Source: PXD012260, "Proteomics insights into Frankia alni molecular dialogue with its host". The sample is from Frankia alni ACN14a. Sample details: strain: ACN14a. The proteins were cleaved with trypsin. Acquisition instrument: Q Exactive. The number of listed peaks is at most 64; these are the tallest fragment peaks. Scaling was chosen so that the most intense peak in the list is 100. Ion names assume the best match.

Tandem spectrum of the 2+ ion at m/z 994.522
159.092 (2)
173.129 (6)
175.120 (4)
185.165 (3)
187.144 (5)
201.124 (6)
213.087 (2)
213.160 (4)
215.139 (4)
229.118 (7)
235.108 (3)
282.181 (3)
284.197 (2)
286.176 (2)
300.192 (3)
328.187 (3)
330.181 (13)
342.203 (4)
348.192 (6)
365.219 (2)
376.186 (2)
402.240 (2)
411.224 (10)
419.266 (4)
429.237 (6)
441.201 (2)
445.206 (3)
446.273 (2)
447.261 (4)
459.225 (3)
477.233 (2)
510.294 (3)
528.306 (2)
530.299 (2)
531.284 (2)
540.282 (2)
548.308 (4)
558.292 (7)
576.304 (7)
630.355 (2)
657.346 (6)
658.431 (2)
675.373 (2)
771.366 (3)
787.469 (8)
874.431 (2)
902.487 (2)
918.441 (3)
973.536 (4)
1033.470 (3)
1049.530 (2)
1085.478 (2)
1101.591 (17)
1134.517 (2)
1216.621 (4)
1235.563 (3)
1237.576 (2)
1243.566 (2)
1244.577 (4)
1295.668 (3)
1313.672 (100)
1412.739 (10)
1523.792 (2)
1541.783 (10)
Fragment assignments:
175.120: y1 +R
446.273: y4 +ASL
658.431: y6 +VI
787.469: y7 +E
973.536: y9 +AD
1101.591: y11 +GA
1216.621: y12 +D
1313.672: y13 +P
657.346: y13^2
1412.739: y14 +V
1541.783: y15 +E
235.108: b2 +FS
348.192: b3 +L
447.261: b4 +V
576.304: b5 +E
675.373: b6 +V
1295.668: y13-H2O
330.181: b3-H2O
558.292: b5-H2O
419.266: a4
548.308: a5
173.129: int SL-CO
185.165: int LV-CO
201.124: int SL
213.087: int PD
213.160: int LV
229.118: int VE
282.181: int SLV-H2O
284.197: int VIA
300.192: int SLV
328.187: int VEV
342.203: int LVE
429.237: int SLVE
441.201: int EVPD
Top candidate: FSLVEVPDGAADEVIASLR
Match confidence: firm, 99%
PTMs: none | Molecular formula: C88H142N22O30 | Calculated monoisotopic mass: 1987.0262 Da | Bonds covered: 12 of 18 | Precursor neutral mass: 1987.029 Da | Order not shown by the fragments: F1-S2, G9-A10, A11-D12, V14-I15, A16-L18